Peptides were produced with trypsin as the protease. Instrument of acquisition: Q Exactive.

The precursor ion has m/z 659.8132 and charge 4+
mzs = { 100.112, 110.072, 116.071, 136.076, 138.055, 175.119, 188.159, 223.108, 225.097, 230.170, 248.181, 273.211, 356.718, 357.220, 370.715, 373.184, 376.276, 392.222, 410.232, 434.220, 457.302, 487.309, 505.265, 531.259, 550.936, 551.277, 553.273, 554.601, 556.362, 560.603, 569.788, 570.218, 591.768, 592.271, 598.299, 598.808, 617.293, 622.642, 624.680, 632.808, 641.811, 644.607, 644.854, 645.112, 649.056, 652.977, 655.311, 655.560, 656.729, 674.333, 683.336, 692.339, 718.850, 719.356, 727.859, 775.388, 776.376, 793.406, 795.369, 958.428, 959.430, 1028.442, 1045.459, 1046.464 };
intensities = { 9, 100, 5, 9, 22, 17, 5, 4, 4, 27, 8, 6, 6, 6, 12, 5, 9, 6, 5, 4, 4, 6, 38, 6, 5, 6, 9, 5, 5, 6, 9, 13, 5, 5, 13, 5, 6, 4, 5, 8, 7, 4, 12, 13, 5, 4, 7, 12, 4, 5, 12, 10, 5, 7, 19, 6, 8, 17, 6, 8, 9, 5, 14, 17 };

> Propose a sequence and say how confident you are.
{"[+229.1629]-RPGAEPGN[+0.9840]EGSTAHSYNQYSQR": 0.95}

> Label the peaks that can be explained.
{"175.119": "y1", "553.273": "y4", "795.369": "y6", "958.428": "y7", "1045.459": "y8", "591.768": "y9 2+", "370.715": "b5 2+", "505.265": "b8 2+", "569.788": "b9 2+", "598.299": "b10 2+", "641.811": "b11 2+", "692.339": "b12 2+", "727.859": "b13 2+", "531.259": "b14 3+", "373.184": "y3-NH3", "1028.442": "y8-NH3", "410.232": "b6-H2O 2+", "632.808": "b11-H2O 2+", "683.336": "b12-H2O 2+", "718.850": "b13-H2O 2+", "655.311": "parent-H2O 4+", "655.560": "parent-NH3 4+", "225.097": "internal HS", "110.072": "Imm-H", "136.076": "Imm-Y", "230.170": "cleaved tag", "592.271": "y9 2+ isotope", "719.356": "b13-H2O 2+ isotope", "959.430": "y7 isotope", "1046.464": "y8 isotope"}